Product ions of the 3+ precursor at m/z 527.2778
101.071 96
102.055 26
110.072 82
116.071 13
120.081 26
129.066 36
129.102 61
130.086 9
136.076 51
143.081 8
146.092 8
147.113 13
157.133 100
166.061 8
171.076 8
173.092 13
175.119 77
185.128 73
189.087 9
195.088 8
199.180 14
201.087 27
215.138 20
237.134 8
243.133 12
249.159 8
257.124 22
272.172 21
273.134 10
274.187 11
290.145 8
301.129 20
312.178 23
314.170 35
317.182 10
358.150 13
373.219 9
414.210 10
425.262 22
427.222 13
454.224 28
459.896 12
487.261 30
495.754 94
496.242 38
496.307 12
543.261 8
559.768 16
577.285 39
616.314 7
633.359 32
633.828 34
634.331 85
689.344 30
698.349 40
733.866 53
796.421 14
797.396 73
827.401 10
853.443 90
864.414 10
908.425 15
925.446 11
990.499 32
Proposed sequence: LAELYHGYHAIHR (confidence 99%)
Monoisotopic mass: 1578.8055 Da | Bonds covered: 11 of 12 | From protein: Intraflagellar transport protein 122 homolog (IFT122, Q9HBG6) | Location: 948-960 | Organism: Homo sapiens | Neutral mass: 1578.812 Da | Residues whose order the peaks leave open: H9-A10
Peak annotations:
101.071 96 unassigned
102.055 26 immonium E
110.072 82 immonium H
116.071 13 unassigned
120.081 26 unassigned
129.066 36 unassigned
129.102 61 unassigned
130.086 9 unassigned
136.076 51 immonium Y
143.081 8 unassigned
146.092 8 unassigned
147.113 13 unassigned
157.133 100 a2
166.061 8 unassigned
171.076 8 unassigned
173.092 13 int(AE-CO)
175.119 77 y1
185.128 73 b2
189.087 9 unassigned
195.088 8 int(HG)
199.180 14 unassigned
201.087 27 int(AE)
215.138 20 int(EL-CO)
237.134 8 unassigned
243.133 12 int(EL)
249.159 8 unassigned
257.124 22 unassigned
272.172 21 unassigned
273.134 10 int(YH-CO)
274.187 11 unassigned
290.145 8 unassigned
301.129 20 int(YH)
312.178 23 y2
314.170 35 b3
317.182 10 y5^2+
358.150 13 int(YHG)
373.219 9 unassigned
414.210 10 unassigned
425.262 22 y3
427.222 13 y7^2+
454.224 28 unassigned
459.896 12 unassigned
487.261 30 unassigned
495.754 94 y8^2+
496.242 38 unassigned
496.307 12 unassigned
543.261 8 unassigned
559.768 16 unassigned
577.285 39 y9^2+
616.314 7 unassigned
633.359 32 y5
633.828 34 y10^2+
634.331 85 unassigned
689.344 30 y11-H2O^2+
698.349 40 y11^2+
733.866 53 y12^2+
796.421 14 y6
797.396 73 unassigned
827.401 10 unassigned
853.443 90 y7
864.414 10 unassigned
908.425 15 unassigned
925.446 11 unassigned
990.499 32 y8

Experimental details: The specimen is from Homo sapiens. Experimental condition: material: ejaculated spermatozoa. Protease used: trypsin. Dissociation method: HCD.